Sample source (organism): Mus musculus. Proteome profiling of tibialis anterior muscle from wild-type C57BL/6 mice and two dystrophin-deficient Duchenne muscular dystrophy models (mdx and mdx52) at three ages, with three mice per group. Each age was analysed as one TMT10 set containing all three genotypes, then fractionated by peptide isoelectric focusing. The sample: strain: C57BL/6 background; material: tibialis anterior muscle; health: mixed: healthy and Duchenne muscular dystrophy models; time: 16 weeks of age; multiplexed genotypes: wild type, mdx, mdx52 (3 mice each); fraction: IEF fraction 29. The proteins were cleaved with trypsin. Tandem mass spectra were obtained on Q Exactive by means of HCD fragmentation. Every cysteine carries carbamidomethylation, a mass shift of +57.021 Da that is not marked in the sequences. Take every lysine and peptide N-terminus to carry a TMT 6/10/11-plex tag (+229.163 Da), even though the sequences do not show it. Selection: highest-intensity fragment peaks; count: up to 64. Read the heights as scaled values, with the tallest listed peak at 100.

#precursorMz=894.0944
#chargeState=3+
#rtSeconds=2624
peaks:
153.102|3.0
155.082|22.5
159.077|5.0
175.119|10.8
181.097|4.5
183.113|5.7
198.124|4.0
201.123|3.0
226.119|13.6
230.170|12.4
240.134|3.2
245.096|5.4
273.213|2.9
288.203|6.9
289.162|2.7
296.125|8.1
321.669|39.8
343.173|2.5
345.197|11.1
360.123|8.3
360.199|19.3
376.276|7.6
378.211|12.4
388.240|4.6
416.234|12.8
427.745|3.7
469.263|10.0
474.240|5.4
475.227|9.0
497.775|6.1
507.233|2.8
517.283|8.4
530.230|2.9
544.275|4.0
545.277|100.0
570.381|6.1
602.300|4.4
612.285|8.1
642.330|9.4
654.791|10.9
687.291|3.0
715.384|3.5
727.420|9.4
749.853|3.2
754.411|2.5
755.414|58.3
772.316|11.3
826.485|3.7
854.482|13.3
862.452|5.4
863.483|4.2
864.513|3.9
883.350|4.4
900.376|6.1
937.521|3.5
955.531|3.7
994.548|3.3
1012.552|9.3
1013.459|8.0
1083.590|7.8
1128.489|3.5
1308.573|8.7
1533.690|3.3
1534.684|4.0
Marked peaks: -
Shortlist: no confident match